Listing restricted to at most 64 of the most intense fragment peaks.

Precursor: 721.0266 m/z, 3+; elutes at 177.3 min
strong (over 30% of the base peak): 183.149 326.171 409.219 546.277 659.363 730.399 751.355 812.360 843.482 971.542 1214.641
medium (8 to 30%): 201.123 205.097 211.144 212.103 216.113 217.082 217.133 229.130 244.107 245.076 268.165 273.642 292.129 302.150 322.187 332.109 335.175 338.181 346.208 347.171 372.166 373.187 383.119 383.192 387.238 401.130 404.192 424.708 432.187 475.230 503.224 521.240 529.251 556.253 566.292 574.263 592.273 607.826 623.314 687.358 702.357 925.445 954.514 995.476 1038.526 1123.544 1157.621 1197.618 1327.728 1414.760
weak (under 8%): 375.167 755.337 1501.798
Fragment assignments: 292.129 [GYA internal] | 335.175 [y(3)] | 373.187 [PFQ internal] | 424.708 [b(7)^2] | 432.187 [y(4)-H2O] | 503.224 [y(5)-H2O] | 521.240 [y(5)] | 574.263 [y(6)-H2O] | 592.273 [y(6)] | 687.358 [b(6)-CH4SO] | 751.355 [b(6)] | 755.337 [y(7)] | 812.360 [y(8)] | 925.445 [y(9)] | 995.476 [b(8)] | 1038.526 [y(10)] | 1123.544 [b(9)]
Ranked matches:
- RM[Oxidation]VFSNPFQLIGYAADMGK (0.99)
Modified residues: oxidation on M2; Molecular formula: C97H149N25O27S2; Calculated monoisotopic mass: 2160.0496 Da; Precursor error: +3.9 ppm; Matched intensity: 24%; Cleavages seen: 10 of 18; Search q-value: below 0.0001; Species: Chlorobaculum tepidum

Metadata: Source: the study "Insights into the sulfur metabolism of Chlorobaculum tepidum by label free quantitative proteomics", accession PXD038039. The sample under study is from Chlorobaculum tepidum TLS. Experimental condition: material: whole cell lysate; time: 40 hours post incubation. Proteins were subjected to digestion with trypsin. Note that fragmentation was by HCD.